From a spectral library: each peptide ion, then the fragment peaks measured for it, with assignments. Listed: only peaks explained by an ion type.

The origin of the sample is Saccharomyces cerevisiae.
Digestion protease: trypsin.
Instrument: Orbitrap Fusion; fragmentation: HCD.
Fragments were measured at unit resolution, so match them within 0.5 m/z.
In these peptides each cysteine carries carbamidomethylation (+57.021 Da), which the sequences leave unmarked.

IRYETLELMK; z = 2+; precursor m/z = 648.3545
[129.1] 467 = y1-18
[136.1] 327 = imm(Y)
[147.1] 558 = y1
[253.1] 221 = b2-17
[260.1] 195 = y2-18
[270.2] 186 = b2
[278.1] 618 = y2
[391.2] 333 = y3
[639.6] 532 = prec-18^2
[663.3] 189 = b5
[776.3] 220 = b6
[905.4] 1000 = b7
[906.4] 440 = b7+i
[1018.5] 866 = b8
[1019.5] 353 = b8+i
[1026.5] 205 = y8
[1121.6] 205 = a9
[1149.5] 254 = b9
[1150.6] 195 = b9+i
Assignment confidence: 0.99

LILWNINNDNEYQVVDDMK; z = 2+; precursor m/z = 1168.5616
[129.0] 142 = y1-18
[136.0] 367 = imm(Y)
[147.1] 184 = y1
[159.0] 474 = imm(W)
[199.1] 559 = a2
[227.1] 1000 = b2
[278.1] 330 = y2
[340.2] 652 = b3
[393.1] 240 = y3
[498.2] 173 = a4
[508.1] 654 = y4
[509.1] 244 = y4+i
[526.3] 218 = b4
[607.2] 697 = y5
[608.1] 302 = y5+i
[623.4] 329 = b5-17
[640.3] 247 = b5
[706.4] 322 = y6
[753.4] 188 = b6
[834.3] 190 = y7
[997.4] 257 = y8
[998.4] 124 = y8+i
[1126.6] 133 = y9
Assignment confidence: 0.99

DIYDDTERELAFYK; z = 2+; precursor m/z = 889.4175
[120.1] 451 = imm(F)
[129.1] 393 = y1-18
[136.0] 1000 = imm(Y)
[147.1] 485 = y1
[201.1] 661 = a2
[229.1] 306 = b2
[292.2] 152 = y2-18
[310.1] 809 = y2
[457.2] 321 = y3
[458.2] 105 = y3+i
[528.2] 213 = y4
[636.5] 392 = y10^2
[641.3] 134 = y5
[693.8] 115 = y11^2
[775.5] 356 = y12^2
[832.1] 383 = y13^2
[1137.5] 112 = b9
[1138.4] 95 = b9+i
Assignment confidence: 0.99